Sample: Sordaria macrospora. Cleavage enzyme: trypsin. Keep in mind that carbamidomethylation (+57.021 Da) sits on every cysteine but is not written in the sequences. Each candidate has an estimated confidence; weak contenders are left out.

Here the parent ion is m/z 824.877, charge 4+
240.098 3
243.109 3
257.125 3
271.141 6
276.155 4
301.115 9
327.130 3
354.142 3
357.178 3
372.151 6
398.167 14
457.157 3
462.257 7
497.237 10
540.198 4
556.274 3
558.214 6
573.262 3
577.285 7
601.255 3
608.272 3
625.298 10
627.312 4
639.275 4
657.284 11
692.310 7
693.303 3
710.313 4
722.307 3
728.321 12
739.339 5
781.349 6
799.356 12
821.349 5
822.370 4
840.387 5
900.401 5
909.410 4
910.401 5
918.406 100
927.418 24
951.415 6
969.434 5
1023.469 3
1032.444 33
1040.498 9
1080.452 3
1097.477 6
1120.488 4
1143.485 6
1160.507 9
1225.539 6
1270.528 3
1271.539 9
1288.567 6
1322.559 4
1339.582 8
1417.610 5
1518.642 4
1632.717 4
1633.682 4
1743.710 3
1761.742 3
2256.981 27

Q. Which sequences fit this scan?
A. {"GDQAGEVAAQIPDGQVQNTEQQNPEDDSVEK": 0.99}

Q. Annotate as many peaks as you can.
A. internal-QN = 243.109, internal-QQ = 257.125, internal-AAQ = 271.141, y_2 = 276.155, b_3 = 301.115, b_4-18 = 354.142, internal-AGEV = 357.178, b_4 = 372.151, internal-PDGQ = 398.167, internal-PEDD = 457.157, y_4 = 462.257, internal-PDGQV = 497.237, b_6-18 = 540.198, b_6 = 558.214, y_5 = 577.285, internal-PDGQVQ = 625.298, b_7-18 = 639.275, b_7 = 657.284, y_6 = 692.310, b_8-18 = 710.313, b_8 = 728.321, b_9-18 = 781.349, b_9 = 799.356, y_7 = 821.349, y_8-18 = 900.401, b_10-18 = 909.410, b_10-17 = 910.401, y_8 = 918.406, b_10 = 927.418, b_11-17 = 1023.469, y_9 = 1032.444, b_11 = 1040.498, y_20-17^2 = 1120.488, y_10-17 = 1143.485, y_10 = 1160.507, y_11-17 = 1271.539, y_11 = 1288.567, y_12 = 1417.610, y_13 = 1518.642, y_14 = 1632.717, y_15-17 = 1743.710, y_20 = 2256.981

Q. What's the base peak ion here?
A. The ion y_8 gives the peak at m/z 918.406; it corresponds to the last 8 residues (PEDDSVEK), charge 1+.

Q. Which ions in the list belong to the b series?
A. b3, b4, b6, b7, b8, b9, b10 and b11.